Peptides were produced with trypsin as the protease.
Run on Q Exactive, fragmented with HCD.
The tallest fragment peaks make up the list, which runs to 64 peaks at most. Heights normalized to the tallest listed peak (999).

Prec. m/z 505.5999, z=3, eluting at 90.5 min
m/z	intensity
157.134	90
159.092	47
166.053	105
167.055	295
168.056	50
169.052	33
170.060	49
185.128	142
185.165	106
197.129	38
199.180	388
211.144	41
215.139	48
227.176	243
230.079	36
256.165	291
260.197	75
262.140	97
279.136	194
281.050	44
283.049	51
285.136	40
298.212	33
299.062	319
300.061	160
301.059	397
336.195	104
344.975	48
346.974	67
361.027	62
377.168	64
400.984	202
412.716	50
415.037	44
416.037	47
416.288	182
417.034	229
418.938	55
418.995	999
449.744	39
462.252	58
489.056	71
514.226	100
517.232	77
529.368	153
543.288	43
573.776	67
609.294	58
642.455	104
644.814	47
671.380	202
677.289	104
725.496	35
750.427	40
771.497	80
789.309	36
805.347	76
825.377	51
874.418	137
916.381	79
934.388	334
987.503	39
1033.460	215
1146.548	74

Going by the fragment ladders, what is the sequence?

Precursor m/z = 505.5999, charge = 3+, neutral mass = 1513.778 Da.

Take water plus a proton (19.018) as the start and read the y series from the C-terminus:
y2 262.140: +243.122 = maybe D + K, or R + S; order not shown
y3 377.168: +115.028 = D
y4 514.226: +137.058 = H
y5 677.289: +163.063 = Y
y6 805.347: +128.058 = Q
y7 934.388: +129.041 = E
y8 1033.460: +99.072 = V
y9 1146.548: +113.088 = L/I
Whole peptide (MH+) minus the last y ion: 368.24 = residues not identified by this step

The b-ion series, read from the N-terminus, with a start of 1.007 (one proton):
b2 227.176: +226.169 = maybe L/I + L/I
b3 298.212: +71.036 = A

From b 298.212, y 1146.548 and the neutral mass: 71.03 = A

Together the steps give (226.169 Da)AALVEQYHD(243.122 Da), with each open stretch written as its mass. Each L may be isoleucine.

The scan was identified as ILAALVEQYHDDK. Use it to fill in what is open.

The gap of 226.169 is IL, calculated 226.168.
The gap of 243.122 is DK, calculated 243.122.
The whole peptide comes to 1513.778 Da, against 1513.778 measured.

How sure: 99%
Fragment ions: 199.18: a2+, 934.39: y7+, 256.17: int. LAA, 227.18: b2+, 1033.46: y8+, 677.29: y5+, 514.23: y4+, 262.14: y2+, 916.38: y7-H2O+, 517.23: y8++, 805.35: y6+, 1146.55: y9+, 573.78: y9++, 377.17: y3+, 609.29: y10++, 644.81: y11++, 298.21: b3+